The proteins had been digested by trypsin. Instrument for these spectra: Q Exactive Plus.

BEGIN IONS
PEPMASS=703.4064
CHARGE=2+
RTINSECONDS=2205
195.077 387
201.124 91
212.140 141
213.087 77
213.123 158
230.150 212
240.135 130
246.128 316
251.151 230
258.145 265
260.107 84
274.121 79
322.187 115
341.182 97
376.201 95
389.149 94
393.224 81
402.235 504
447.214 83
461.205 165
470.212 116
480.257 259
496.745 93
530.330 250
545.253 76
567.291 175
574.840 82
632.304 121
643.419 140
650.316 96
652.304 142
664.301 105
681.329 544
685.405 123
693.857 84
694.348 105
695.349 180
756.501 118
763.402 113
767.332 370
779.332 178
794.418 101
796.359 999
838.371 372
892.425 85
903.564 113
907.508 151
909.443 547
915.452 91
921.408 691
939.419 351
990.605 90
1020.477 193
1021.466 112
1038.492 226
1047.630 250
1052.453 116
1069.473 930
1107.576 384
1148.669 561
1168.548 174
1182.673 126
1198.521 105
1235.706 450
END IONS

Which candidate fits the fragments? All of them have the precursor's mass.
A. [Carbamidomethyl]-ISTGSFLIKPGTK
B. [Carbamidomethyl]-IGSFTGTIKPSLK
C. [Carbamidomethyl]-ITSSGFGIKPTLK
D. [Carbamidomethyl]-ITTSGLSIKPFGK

Option A, [Carbamidomethyl]-ISTGSFLIKPGTK.

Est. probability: 0.85
Fragment assignments: 402.235: y4 | 530.330: y5 | 643.419: y6 | 756.501: y7 | 903.564: y8 | 990.605: y9 | 1047.630: y10 | 1148.669: y11 | 574.840: y11^2+ | 1235.706: y12 | 258.145: b2 | 650.316: b6 | 763.402: b7 | 240.135: b2-H2O | 341.182: b3-H2O | 632.304: b6-H2O | 230.150: a2